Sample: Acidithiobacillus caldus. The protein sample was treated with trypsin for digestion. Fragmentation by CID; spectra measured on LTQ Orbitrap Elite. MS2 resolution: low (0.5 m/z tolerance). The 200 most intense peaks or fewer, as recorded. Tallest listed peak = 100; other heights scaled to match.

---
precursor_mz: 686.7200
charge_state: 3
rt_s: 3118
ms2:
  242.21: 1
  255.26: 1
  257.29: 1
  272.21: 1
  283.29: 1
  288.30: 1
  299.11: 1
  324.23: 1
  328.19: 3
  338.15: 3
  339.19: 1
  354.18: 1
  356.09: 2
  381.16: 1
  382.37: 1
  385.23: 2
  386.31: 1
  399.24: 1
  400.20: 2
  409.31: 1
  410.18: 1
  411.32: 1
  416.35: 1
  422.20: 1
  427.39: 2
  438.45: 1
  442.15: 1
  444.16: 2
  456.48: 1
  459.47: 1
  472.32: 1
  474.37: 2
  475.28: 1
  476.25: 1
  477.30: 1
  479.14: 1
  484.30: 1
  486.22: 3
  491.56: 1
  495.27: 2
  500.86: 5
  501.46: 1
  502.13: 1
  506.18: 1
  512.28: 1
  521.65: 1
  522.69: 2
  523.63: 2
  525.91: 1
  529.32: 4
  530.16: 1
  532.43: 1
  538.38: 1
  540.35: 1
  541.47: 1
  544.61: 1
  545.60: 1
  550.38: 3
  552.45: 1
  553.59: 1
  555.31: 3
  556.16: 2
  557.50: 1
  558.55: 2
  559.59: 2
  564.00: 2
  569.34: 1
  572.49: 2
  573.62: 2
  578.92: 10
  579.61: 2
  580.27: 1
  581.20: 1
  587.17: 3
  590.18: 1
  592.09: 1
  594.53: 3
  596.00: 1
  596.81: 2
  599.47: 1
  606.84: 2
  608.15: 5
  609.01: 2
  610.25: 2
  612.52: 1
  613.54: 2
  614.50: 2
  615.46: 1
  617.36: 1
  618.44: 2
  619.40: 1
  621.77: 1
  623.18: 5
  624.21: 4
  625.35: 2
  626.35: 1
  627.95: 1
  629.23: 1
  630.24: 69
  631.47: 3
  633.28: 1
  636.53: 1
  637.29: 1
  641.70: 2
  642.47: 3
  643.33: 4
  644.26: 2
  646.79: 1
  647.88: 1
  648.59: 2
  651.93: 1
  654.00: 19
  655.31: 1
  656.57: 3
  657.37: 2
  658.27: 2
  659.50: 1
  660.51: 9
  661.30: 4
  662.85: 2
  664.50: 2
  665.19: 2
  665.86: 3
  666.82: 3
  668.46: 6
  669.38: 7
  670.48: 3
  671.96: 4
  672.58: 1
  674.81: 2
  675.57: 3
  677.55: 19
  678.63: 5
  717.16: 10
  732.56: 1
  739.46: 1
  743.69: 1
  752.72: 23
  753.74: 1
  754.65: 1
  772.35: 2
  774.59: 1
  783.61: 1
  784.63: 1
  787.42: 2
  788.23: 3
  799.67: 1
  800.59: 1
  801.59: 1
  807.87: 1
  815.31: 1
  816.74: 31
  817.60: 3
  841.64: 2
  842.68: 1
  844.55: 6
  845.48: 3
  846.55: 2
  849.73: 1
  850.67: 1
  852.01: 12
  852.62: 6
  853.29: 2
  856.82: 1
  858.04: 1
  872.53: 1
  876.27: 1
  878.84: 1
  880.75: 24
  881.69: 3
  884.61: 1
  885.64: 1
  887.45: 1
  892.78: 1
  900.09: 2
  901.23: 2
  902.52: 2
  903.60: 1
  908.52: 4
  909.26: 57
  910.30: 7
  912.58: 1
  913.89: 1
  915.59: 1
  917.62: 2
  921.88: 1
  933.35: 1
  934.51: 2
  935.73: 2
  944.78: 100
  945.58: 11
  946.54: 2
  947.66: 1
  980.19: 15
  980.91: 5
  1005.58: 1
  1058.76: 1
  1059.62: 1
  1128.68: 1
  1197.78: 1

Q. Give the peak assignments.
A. [(844.55, "y8"), (550.38, "y10(2+) +VR"), (578.92, "y11(2+) +G"), (660.51, "y12(2+) +Y"), (717.16, "y13(2+) +L"), (752.72, "y14(2+) +A"), (816.74, "y15(2+) +Q"), (852.01, "y16(2+) +A"), (880.75, "y17(2+) +G"), (909.26, "y18(2+) +G"), (944.78, "y19(2+) +A"), (630.24, "y19(3+)"), (980.19, "y20(2+) +A"), (654.00, "y20(3+)"), (427.39, "b6"), (555.31, "b7 +Q"), (656.57, "b14(2+)"), (338.15, "b5-H2O"), (845.48, "y8 13C")]

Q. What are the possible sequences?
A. VAAGGAQALYGVRPDITTLGK (99%)

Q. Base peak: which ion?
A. The m/z 944.78 peak is y19(2+), meaning the last 19 residues (AGGAQALYGVRPDITTLGK), charge 2+.

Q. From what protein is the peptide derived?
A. Glutamate-1-semialdehyde 2,1-aminomutase (hemL, A0A1E7YK46), residues 248 to 268.